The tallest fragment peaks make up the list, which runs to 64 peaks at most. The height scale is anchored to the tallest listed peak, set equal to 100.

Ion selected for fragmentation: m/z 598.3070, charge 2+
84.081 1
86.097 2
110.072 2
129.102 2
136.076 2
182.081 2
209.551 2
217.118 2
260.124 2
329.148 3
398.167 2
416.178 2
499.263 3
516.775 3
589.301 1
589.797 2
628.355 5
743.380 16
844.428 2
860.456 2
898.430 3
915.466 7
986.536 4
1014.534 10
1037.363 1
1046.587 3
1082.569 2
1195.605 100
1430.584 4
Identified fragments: y1 +Y at 182.081, b5 at 628.355, b6 +D at 743.380, b7 +T at 844.428, b8 +A at 915.466, b9 +V at 1014.534, a9 at 986.536, parent-H2O 2+ at 589.301, parent-NH3 2+ at 589.797, parent at 1195.605, imm. L/I at 86.097, imm. Y at 136.076
Putative peptide: RLRSDDTAVY
Confidence in the match: near certain, 99%
Backbone bonds with an ion: 5 of 9 | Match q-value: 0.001 | Species: Homo sapiens | Neutral mass: 1194.599 Da | Order not fixed by the main ion series: R1-D5

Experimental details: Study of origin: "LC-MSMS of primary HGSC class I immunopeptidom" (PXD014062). Sample: Homo sapiens. Survey of the MHC class I immunopeptidome of primary high-grade serous ovarian cancer tumors to find tumor-specific antigens, including those from non-exonic and aberrantly expressed sequences. Each tumor was analysed separately, with some tumors injected twice; there are no treatment or control groups. Sample conditions: material: ovarian tumor tissue; clinical group: high-grade serous ovarian carcinoma; extract: MHC class I immunoprecipitated peptides (W6/32). Enzyme: none (no digestion step). Instrument used: Q Exactive HF.